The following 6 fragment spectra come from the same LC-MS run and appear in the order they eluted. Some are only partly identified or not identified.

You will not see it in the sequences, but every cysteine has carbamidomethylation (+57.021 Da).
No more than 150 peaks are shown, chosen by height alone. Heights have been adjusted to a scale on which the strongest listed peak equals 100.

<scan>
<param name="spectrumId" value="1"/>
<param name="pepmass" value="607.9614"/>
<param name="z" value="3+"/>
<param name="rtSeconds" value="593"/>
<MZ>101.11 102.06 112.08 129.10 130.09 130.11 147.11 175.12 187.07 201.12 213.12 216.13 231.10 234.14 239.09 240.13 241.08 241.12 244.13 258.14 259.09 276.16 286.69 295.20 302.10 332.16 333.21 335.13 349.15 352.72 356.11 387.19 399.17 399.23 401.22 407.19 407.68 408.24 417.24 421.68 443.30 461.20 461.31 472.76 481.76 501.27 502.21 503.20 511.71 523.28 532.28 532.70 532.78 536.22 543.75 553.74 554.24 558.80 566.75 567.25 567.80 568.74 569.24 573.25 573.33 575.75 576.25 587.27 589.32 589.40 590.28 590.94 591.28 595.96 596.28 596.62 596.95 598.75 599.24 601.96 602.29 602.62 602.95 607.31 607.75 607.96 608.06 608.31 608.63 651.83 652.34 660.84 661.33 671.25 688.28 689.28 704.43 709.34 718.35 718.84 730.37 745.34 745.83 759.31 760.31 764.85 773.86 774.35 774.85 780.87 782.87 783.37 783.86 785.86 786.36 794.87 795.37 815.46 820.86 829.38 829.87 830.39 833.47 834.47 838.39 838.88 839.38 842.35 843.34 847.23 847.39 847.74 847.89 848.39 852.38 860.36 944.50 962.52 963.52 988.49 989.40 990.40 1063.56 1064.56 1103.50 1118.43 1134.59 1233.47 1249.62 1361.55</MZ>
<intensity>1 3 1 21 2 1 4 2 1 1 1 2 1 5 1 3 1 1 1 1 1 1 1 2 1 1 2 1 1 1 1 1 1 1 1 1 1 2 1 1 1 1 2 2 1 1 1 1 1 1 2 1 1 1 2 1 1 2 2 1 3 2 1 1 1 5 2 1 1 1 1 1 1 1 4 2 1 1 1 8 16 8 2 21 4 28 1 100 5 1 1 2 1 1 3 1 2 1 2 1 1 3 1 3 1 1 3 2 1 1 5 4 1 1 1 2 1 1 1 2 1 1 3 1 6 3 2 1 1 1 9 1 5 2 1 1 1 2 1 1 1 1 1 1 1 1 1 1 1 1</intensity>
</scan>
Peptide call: no confident match

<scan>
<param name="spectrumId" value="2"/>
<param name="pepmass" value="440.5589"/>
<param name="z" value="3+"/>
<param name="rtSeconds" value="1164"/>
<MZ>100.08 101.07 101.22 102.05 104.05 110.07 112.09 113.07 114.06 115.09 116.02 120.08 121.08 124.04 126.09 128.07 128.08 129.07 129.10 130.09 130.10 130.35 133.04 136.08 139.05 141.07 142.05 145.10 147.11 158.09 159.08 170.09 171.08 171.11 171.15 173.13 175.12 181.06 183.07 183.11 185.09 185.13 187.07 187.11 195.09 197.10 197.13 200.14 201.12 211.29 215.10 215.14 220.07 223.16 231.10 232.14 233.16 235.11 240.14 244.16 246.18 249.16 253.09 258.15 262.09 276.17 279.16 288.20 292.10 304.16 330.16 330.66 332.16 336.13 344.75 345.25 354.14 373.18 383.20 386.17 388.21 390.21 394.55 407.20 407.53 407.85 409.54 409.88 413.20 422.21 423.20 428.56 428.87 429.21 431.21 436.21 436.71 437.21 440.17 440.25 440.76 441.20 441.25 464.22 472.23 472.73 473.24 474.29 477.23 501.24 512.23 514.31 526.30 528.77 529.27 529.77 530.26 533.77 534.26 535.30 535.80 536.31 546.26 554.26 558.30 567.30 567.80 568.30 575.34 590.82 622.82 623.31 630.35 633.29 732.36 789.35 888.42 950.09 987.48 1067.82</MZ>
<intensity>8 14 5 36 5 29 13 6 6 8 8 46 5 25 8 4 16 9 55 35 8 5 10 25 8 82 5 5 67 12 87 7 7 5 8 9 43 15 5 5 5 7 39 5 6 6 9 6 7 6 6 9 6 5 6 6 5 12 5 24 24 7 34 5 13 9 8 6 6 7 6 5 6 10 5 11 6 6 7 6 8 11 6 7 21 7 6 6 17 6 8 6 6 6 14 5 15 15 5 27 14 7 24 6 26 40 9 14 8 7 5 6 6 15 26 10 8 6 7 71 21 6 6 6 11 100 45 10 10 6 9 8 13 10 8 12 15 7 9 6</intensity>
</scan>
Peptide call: GEGRPTM[+15.9949]TEVVK
ID confidence: 80%
Not ruled out: another sequence or form (confidence 20%)
Fragment assignments: {"147.11": "y1", "246.18": "y2", "345.25": "y3", "173.13": "y3^2+", "474.29": "y4", "575.34": "y5", "567.30": "y10^2+", "187.07": "b2", "129.10": "y1-H2O", "130.09": "y1-NH3", "535.30": "y10-CH4SO^2+", "558.30": "y10-H2O^2+", "622.82": "y11-H2O^2+", "159.08": "a2", "330.16": "int. TEV", "102.05": "immonium E", "104.05": "immonium M", "112.09": "immonium R-NH3", "535.80": "y10-CH4SO^2+ 13C", "536.31": "y10-CH4SO^2+ 13C2", "567.80": "y10^2+ 13C", "568.30": "y10^2+ 13C2", "623.31": "y11-H2O^2+ 13C"}

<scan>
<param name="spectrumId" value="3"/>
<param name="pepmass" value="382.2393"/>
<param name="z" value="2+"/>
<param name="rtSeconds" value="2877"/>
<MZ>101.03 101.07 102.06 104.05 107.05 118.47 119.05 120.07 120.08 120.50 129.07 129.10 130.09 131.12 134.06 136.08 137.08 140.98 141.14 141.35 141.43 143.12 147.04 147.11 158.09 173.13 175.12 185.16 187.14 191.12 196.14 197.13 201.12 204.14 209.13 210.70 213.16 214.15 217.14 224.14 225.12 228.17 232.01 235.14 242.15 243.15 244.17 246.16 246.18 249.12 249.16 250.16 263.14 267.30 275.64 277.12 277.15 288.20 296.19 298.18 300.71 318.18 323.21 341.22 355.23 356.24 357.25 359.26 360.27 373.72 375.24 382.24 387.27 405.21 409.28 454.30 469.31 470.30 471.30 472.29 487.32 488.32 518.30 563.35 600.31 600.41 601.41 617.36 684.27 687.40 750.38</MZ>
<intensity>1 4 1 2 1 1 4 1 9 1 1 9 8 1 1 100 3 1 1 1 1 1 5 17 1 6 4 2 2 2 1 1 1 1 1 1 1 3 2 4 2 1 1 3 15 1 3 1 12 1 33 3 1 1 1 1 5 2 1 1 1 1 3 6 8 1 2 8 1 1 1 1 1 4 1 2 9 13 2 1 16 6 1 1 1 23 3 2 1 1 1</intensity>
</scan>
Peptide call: no reliable match

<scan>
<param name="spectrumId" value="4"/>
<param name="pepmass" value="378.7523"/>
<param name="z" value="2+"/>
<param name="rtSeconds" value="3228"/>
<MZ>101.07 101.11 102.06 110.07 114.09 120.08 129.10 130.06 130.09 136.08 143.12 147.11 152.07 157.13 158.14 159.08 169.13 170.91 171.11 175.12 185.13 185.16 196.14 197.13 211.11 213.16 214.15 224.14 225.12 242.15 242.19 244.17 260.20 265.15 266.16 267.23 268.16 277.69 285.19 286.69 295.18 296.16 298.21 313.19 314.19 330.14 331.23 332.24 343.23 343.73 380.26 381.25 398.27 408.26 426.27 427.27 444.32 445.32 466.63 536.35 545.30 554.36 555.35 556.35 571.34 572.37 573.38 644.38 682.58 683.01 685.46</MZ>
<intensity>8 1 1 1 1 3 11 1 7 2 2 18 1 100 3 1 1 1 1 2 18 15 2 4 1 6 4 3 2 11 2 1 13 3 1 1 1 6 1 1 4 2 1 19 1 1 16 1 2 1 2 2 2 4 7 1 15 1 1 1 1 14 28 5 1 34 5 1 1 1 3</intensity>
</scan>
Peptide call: AIQLALK
ID confidence: 50%
Not ruled out: ALQLALK (confidence 50%)
These differ only by I and L, which have the same mass.
Fragment assignments for the leading candidate: {"147.11": "y1", "260.20": "y2", "331.23": "y3", "444.32": "y4", "572.37": "y5", "286.69": "y5^2+", "685.46": "y6", "343.23": "y6^2+", "185.13": "b2", "313.19": "b3", "426.27": "b4", "129.10": "y1-H2O", "130.09": "y1-NH3", "242.19": "y2-H2O", "555.35": "y5-NH3", "295.18": "b3-H2O", "296.16": "b3-NH3", "408.26": "b4-H2O", "157.13": "a2", "285.19": "a3", "398.27": "a4", "214.15": "int. IQ-CO", "242.15": "int. IQ", "298.21": "int. LAL", "101.07": "immonium Q", "101.11": "immonium K", "158.14": "a2 13C", "314.19": "b3 13C", "332.24": "y3 13C", "343.73": "y6^2+ 13C", "427.27": "b4 13C", "445.32": "y4 13C", "556.35": "y5-NH3 13C", "573.38": "y5 13C"}

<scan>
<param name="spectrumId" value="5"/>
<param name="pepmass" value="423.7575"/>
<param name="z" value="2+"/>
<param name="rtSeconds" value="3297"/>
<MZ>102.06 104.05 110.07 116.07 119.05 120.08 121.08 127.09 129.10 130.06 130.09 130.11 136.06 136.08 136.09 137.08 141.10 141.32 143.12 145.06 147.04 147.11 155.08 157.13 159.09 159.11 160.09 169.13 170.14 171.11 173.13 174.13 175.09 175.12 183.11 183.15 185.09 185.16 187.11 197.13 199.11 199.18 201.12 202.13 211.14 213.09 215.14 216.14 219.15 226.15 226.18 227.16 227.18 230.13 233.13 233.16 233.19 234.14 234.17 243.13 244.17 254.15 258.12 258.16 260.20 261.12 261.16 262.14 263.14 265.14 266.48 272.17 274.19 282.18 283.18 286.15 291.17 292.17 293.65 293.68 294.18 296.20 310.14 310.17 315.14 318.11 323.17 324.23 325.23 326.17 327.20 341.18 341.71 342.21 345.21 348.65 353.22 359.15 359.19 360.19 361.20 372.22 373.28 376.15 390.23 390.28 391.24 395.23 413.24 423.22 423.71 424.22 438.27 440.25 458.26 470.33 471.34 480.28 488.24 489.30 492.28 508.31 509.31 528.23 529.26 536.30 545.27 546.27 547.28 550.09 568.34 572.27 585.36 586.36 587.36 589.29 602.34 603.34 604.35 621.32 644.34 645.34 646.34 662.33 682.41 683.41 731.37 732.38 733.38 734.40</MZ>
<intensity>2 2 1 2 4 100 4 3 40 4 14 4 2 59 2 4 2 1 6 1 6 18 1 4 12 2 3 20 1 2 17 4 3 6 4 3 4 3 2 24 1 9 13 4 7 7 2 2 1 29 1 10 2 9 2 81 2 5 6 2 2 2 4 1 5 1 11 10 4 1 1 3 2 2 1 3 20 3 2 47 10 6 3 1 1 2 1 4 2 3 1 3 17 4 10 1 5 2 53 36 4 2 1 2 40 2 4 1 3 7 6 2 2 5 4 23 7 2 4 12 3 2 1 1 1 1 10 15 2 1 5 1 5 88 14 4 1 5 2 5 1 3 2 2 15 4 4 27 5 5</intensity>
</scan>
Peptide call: FLPVVGSK
ID confidence: 95%
Formula: C41H67N9O10
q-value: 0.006
Order taken from the database: F1-L2
Fragment assignments: {"147.11": "y1", "234.14": "y2", "291.17": "y3", "390.23": "y4", "489.30": "y5", "586.36": "y6", "293.68": "y6^2+", "261.16": "b2", "129.10": "y1-H2O", "130.09": "y1-NH3", "216.14": "y2-H2O", "372.22": "y4-H2O", "187.11": "y4-NH3^2+", "568.34": "y6-H2O", "682.41": "y7-NH3", "341.71": "y7-NH3^2+", "233.16": "a2", "145.06": "int. GS", "169.13": "int. PV-CO", "183.15": "int. LP-CO", "197.13": "int. PV", "211.14": "int. LP", "296.20": "int. PVV", "353.22": "int. PVVG", "440.25": "int. PVVGS", "120.08": "immonium F", "121.08": "immonium F 13C", "130.11": "y1-H2O 13C", "170.14": "int. PV-CO 13C", "234.17": "a2 13C", "292.17": "y3 13C", "294.18": "y6^2+ 13C", "342.21": "y7-NH3^2+ 13C", "391.24": "y4 13C", "587.36": "y6 13C", "683.41": "y7-NH3 13C"}

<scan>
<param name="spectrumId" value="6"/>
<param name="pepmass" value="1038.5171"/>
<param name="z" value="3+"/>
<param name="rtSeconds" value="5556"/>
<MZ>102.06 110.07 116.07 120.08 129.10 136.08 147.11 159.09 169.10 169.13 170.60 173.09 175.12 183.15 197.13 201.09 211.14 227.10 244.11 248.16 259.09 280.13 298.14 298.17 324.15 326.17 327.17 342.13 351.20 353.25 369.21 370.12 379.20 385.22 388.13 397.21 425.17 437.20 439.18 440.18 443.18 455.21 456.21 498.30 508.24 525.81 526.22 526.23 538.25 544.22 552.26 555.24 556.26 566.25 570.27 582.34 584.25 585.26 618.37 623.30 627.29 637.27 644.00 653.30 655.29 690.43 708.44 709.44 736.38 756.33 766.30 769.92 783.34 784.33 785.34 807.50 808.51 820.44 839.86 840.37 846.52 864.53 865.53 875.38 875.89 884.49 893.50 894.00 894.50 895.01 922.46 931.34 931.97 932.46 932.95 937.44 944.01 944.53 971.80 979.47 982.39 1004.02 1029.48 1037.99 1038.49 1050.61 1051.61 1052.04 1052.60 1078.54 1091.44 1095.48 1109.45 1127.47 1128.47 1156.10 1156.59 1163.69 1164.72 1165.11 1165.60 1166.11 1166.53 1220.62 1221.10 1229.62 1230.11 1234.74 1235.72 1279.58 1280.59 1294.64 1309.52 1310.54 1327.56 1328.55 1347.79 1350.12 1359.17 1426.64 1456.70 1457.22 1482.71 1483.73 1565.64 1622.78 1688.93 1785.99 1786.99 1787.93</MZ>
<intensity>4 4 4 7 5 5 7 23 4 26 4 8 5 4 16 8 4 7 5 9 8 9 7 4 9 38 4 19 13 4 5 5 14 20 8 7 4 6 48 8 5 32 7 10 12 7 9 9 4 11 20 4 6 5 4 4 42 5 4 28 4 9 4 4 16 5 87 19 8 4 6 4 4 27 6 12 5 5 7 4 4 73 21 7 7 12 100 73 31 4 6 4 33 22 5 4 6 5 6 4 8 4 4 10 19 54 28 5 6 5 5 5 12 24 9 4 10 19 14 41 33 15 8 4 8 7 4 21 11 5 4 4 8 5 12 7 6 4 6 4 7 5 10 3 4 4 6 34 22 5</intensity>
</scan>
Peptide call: unknown

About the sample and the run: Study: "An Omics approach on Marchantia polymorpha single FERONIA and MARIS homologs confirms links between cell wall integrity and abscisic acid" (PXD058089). The sample was taken from Marchantia polymorpha. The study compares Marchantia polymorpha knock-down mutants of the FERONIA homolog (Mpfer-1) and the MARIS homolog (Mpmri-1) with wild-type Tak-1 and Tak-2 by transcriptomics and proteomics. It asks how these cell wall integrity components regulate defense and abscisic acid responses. Sample details: run type: fraction series; material: thallus with rhizoids; pooled conditions: Tak-1, Tak-2, Mpfer-1, Mpmri-1; extract: strong cation exchange fractionation; fraction: SCX fraction 7. The peptides result from digestion with trypsin. How were the spectra acquired? On Q Exactive Plus, using HCD.